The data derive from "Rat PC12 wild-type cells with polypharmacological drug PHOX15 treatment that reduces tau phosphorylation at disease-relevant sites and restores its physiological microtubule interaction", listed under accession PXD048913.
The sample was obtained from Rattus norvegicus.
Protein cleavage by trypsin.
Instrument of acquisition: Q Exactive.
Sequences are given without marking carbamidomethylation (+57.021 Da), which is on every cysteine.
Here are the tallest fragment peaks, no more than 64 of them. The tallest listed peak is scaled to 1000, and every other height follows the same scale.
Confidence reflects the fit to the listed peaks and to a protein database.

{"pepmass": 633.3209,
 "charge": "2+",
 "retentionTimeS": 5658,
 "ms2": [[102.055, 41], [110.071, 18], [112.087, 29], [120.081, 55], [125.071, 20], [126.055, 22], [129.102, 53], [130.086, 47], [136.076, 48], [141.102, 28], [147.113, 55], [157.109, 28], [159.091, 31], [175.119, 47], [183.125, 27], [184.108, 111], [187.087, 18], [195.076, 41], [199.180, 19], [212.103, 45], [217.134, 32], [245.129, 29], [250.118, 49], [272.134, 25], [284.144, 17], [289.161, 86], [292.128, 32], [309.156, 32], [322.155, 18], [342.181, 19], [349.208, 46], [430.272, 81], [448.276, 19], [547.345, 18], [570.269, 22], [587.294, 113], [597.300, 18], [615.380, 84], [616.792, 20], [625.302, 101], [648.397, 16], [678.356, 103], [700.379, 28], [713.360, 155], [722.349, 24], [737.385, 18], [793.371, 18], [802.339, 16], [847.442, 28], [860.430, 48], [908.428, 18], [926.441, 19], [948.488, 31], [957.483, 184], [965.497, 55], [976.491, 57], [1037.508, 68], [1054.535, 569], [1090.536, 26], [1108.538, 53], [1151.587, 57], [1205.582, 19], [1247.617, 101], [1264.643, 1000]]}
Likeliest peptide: NPPPFPGEPWK (99%)
Molecular formula: C62H84N14O15 | Mass error: +2.5 ppm | Matched intensity: 40% | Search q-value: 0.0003 | Source protein: Heat shock protein beta-8 (Hspb8, Q9EPX0) | Organism: Rattus norvegicus | Measured neutral mass: 1264.627 Da | Order not fixed by the main ion series: P6-W10
What each peak is: y9 at 1054.535, y8 at 957.483, y6 at 713.360, a2 at 184.108, internal PPFPGE at 625.302, y9-NH3 at 1037.508, y10 at 1151.587, F immonium at 120.081, y1 at 147.113, y1-H2O at 129.102, y7 at 860.430, y1-NH3 at 130.086, b2 at 212.103, b2-NH3 at 195.076, E immonium at 102.055, b3-NH3 at 292.128, b3 at 309.156, W immonium at 159.091, internal PPF at 342.181
Probable second peptide in the scan: RAPFDLFENR, charge 2, m/z 632.83; its peaks: y1 at 175.119, y2 at 289.161, b5 at 587.294, y5 at 678.356, b6 at 700.379, b7 at 847.442, b8 at 976.491, b9 at 1090.536, y9 at 1108.538